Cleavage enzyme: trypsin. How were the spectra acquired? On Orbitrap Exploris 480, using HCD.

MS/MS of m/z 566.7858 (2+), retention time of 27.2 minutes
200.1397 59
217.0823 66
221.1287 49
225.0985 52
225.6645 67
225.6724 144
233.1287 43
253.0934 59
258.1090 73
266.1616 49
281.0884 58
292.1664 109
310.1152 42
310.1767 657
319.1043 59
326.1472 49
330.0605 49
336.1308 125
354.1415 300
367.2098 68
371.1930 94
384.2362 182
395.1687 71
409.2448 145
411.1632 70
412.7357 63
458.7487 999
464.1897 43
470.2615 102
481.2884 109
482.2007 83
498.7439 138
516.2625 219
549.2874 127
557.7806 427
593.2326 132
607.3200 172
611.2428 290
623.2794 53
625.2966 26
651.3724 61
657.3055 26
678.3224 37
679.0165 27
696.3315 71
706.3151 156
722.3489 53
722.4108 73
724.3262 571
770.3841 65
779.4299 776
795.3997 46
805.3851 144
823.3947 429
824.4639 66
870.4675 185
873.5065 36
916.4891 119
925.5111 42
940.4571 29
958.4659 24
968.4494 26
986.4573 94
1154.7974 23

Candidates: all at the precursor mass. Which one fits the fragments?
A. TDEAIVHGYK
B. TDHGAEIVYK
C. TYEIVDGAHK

Best fit: B
Number of matched b and y ions: 7 for A, 16 for B and 2 for C.

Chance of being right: 0.99
Assigned peaks: 458.7487: y8++, 779.4299: y7, 310.1767: y2, 724.3262: b7, 823.3947: b8, 557.7806: precursor-H2O++, 354.1415: b3, 611.2428: b6, 516.2625: y9++, 706.3151: b7-H2O, 409.2448: y3, 805.3851: b8-H2O, 593.2326: b6-H2O, 336.1308: b3-H2O, 916.4891: y8, 292.1664: y2-H2O, 371.1930: internal-GAEI, 986.4573: b9, 482.2007: b5, 722.4108: y6, 258.1090: internal-GAE, 696.3315: a7, 395.1687: internal-HGAE, 411.1632: b4, 217.0823: b2, 651.3724: y5, 253.0934: internal-DH, 225.0985: internal-DH-CO, 326.1472: a3, 795.3997: a8, 464.1897: b5-H2O, 310.1152: internal-DHG, 968.4494: b9-H2O, 958.4659: a9